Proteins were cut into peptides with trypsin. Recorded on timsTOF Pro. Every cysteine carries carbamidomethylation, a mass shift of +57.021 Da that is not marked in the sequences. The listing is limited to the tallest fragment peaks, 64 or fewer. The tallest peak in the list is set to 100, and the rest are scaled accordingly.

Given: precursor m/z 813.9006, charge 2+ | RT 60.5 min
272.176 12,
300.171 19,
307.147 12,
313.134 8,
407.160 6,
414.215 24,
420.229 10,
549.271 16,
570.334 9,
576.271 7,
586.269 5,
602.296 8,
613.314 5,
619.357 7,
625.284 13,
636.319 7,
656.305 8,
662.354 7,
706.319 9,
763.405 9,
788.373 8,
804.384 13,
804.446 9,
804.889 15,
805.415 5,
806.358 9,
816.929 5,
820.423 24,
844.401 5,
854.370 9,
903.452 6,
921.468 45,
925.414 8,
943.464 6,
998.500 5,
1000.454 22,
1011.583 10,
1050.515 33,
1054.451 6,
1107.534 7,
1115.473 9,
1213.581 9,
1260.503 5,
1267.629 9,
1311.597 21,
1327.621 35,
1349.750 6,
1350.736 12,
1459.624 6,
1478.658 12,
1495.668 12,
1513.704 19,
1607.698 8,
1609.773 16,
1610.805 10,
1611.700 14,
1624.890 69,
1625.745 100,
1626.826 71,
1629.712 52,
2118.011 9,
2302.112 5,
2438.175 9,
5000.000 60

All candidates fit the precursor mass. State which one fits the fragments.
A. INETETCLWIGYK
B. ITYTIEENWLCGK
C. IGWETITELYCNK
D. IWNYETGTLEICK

Choice D, IWNYETGTLEICK.

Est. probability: 0.99
Labelled peaks: 921.468 is y(8) | 1327.621 is y(11) | 1050.515 is y(9) | 414.215 is b(3) | 820.423 is y(7) | 300.171 is b(2) | 1513.704 is y(12) | 549.271 is y(4) | 804.889 is precursor-H2O^2 | 307.147 is y(2) | 272.176 is a(2) | 420.229 is y(3) | 1213.581 is y(10) | 763.405 is y(6) | 706.319 is b(5) | 662.354 is y(5) | 407.160 is int. NYE | 903.452 is y(8)-H2O